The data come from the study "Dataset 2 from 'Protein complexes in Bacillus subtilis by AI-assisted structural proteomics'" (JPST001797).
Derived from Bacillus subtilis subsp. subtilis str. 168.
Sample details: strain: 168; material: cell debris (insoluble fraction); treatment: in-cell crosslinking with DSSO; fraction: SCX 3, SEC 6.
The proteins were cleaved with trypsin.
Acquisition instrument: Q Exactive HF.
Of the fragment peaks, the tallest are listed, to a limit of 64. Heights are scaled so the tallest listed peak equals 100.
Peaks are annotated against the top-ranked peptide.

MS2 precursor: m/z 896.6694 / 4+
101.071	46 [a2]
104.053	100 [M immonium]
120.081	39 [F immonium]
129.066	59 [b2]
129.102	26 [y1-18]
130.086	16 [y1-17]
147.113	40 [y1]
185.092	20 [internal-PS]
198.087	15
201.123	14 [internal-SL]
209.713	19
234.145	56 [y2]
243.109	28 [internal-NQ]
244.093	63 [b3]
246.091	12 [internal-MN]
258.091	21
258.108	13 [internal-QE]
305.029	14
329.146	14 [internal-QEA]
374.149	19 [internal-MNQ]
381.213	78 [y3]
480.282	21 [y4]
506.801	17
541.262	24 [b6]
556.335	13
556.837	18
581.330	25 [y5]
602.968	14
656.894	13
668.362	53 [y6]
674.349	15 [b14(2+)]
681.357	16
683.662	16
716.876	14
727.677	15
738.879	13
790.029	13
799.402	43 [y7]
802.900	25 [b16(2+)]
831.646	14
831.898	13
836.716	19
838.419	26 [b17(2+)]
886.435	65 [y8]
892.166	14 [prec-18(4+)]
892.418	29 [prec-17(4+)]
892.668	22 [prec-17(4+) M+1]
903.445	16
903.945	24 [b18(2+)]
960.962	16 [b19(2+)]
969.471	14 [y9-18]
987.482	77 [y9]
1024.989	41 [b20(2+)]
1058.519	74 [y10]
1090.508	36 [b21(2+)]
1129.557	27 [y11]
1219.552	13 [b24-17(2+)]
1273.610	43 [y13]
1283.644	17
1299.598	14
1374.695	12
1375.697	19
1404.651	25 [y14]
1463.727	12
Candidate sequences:
1. GADPSLGEIHLSAVQEAMNQMMGSAATSMSTVFSK | confident, 99%
PTMs: none | Molecular formula: C149H243N41O53S4 | Theoretical neutral mass: 3582.6463 Da | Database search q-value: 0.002 | Organism: Bacillus subtilis | Neutral mass: 3582.648 Da | Order not fixed by the main ion series: G1-A2, P4-L6, G7-V14, Q15-E16, G23-S24